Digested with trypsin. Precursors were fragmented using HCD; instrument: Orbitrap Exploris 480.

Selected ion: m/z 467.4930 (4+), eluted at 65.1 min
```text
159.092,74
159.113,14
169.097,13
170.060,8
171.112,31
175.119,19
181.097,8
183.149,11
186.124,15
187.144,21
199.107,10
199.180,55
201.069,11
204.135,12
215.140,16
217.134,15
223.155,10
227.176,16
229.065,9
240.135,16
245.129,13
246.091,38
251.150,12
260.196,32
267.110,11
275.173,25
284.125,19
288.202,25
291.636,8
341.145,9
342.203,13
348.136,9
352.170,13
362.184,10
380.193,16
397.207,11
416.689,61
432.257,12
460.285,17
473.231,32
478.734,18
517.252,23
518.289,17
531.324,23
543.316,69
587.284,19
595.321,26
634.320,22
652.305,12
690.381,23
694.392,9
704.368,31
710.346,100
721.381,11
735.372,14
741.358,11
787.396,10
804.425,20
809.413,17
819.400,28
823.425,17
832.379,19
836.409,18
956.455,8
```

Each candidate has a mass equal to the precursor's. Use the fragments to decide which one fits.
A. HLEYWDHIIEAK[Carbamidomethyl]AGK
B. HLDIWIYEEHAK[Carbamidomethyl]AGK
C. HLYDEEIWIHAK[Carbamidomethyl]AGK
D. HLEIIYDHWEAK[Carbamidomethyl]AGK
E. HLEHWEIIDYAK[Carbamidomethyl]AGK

It is E, HLEHWEIIDYAK[Carbamidomethyl]AGK.

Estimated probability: 90%
Assigned peaks:
159.092	immonium W
186.124	y2-H2O
204.135	y2
223.155	a2
251.150	b2
275.173	y3
342.203	int IID
352.170	b5++
362.184	b3-H2O
380.193	b3
416.689	b6++
460.285	y4
473.231	b7++
517.252	b4
518.289	y9++
531.324	y5
587.284	b9++
694.392	y6
735.372	y12-H2O++
809.413	y7
823.425	b13-H2O++
832.379	b6